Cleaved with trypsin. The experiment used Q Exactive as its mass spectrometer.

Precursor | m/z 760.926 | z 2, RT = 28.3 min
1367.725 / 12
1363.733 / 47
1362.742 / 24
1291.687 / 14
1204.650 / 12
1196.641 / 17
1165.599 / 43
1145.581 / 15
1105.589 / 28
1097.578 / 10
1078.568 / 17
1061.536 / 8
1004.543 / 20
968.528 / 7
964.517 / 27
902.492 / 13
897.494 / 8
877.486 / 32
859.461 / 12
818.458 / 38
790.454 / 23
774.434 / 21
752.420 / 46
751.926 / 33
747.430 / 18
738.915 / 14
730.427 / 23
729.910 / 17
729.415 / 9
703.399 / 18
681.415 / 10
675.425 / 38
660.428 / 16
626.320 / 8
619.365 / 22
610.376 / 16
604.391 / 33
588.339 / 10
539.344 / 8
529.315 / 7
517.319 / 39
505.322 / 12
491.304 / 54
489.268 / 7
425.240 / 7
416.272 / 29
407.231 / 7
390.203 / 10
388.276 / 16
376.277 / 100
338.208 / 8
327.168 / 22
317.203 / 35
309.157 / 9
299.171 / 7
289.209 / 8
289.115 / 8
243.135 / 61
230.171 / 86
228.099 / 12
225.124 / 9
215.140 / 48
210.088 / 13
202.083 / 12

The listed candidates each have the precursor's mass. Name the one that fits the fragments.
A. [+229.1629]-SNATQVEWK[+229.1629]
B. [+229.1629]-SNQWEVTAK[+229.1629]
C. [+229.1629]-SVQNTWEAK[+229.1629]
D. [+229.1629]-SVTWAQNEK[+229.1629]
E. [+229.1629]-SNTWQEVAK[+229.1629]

Candidate D.

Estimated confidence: firm
Peak identities:
  230.171 tag ion
  289.209 a1
  317.203 b1
  376.277 y1
  388.276 a2
  416.272 b2
  505.322 y2
  517.319 b3
  619.365 y3
  703.399 b4
  729.415 y4-H2O
  747.430 y4
  751.926 parent-H2O++
  752.420 parent-NH3++
  774.434 b5
  818.458 y5
  902.492 b6
  1004.543 y6
  1105.589 y7
  1145.581 b8
  1204.650 y8